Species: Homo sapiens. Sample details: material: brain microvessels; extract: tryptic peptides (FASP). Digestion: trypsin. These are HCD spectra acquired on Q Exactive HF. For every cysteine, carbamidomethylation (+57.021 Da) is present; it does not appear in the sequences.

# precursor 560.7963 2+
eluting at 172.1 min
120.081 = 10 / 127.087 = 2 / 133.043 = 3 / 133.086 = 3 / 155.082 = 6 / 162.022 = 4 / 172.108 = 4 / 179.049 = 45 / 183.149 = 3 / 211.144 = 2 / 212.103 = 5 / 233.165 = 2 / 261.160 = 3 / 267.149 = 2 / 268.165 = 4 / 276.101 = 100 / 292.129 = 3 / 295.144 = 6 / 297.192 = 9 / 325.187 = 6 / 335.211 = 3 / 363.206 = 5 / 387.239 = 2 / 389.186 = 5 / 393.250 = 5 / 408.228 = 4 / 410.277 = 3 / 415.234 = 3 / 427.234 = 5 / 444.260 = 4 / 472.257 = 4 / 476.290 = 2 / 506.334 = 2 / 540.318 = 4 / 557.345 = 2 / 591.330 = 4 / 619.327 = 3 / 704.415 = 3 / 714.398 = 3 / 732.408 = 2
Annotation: 120.081 -> F immonium; 127.087 -> a2+; 133.043 -> C(cam) immonium; 155.082 -> b2+; 179.049 -> y1+; 183.149 -> LP-CO internal; 211.144 -> LP internal; 212.103 -> b3+; 233.165 -> LF-CO internal; 261.160 -> LF internal; 267.149 -> FF-CO internal; 268.165 -> PGL internal; 276.101 -> y2+; 295.144 -> FF internal; 297.192 -> a4+; 325.187 -> b4+; 389.186 -> y3+; 408.228 -> LFF internal; 415.234 -> PGLF internal; 444.260 -> a5+; 472.257 -> b5+; 591.330 -> a6+; 619.327 -> b6+; 704.415 -> a7+; 714.398 -> b7-H2O+; 732.408 -> b7+
Potential peptides:
* GPGLFFILPC	0.99
Modified residues: only the fixed ones
Precursor mass error: -0.6 ppm
Explained intensity: 83%
Protein's organism: Homo sapiens
Neutral mass: 1119.578 Da